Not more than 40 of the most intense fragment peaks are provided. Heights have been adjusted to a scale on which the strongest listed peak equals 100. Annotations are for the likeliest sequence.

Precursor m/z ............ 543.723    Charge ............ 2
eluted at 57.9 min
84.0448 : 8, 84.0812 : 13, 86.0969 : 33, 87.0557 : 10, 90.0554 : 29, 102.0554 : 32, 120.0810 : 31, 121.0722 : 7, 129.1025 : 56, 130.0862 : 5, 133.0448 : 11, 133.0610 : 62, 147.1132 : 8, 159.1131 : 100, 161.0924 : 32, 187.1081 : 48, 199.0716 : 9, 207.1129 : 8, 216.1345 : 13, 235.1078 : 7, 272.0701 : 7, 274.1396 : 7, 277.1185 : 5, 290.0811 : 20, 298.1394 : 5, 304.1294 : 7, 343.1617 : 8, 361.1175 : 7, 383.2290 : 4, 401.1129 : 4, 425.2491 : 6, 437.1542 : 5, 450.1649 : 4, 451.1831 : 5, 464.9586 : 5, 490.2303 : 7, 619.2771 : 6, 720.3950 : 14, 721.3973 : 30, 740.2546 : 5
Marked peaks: 90.0554 -> y1 +A | 161.0924 -> y2 +A | 450.1649 -> y4 +C[Carbamidomethyl]E | 187.1081 -> b2 +SV | 274.1396 -> b3 +S | 343.1617 -> b4-H2O | 490.2303 -> b5-H2O | 619.2771 -> b6-H2O | 159.1131 -> a2 | 361.1175 -> C[Carbamidomethyl]EA internal | 451.1831 -> SSFE internal | 84.0448 -> Imm-E-H2O | 102.0554 -> Imm-E | 120.0810 -> Imm-F | 133.0448 -> Imm-C(cam)
Rank 1: SVSSFEC[Carbamidomethyl]EAA
P(correct): 99%
Alternative assignments: none in contention
Modifications: carbamidomethylation on C7 | Calculated monoisotopic mass: 1085.4335 Da | Share of listed intensity explained: 49% | Bonds covered: 5 of 9 | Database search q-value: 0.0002 | Source protein: Salivary cystatin-L (IscW_ISCW018603, B7PKZ2) | Organism: Ixodes scapularis | Precursor neutral mass: 1085.431 Da

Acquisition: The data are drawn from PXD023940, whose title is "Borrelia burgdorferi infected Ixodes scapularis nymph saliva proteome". Conditions of this sample: organism: Ixodes scapularis; material: saliva. For digestion, trypsin was used. The peptides were measured on Q Exactive.